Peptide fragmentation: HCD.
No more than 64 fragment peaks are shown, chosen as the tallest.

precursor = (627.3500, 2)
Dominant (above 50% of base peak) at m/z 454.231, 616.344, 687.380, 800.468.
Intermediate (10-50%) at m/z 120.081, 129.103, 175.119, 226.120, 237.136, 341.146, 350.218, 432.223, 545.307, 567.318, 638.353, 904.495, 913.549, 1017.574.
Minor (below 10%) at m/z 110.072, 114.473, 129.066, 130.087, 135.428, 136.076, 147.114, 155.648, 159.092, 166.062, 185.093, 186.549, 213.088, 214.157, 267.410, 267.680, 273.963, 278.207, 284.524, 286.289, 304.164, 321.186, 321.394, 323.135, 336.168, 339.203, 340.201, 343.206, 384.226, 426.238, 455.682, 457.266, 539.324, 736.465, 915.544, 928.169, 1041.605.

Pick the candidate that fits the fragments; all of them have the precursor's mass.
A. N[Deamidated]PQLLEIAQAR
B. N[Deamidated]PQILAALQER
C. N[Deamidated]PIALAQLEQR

B fits best. b and y ion matches: 9 for A, 14 for B and 5 for C.

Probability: 99%
Labelled peaks: 175.119 (y(1)); 304.164 (y(2)); 432.223 (y(3)); 545.307 (y(4)); 616.344 (y(5)); 687.380 (y(6)); 800.468 (y(7)); 913.549 (y(8)); 1041.605 (y(9)); 213.088 (b(2)); 341.146 (b(3)); 454.231 (b(4)); 567.318 (b(5)); 638.353 (b(6)); 323.135 (b(3)-H2O); 185.093 (a(2)); 426.238 (a(4)); 539.324 (a(5)); 226.120 (internal PQ); 339.203 (internal PQI); 384.226 (internal AALQ)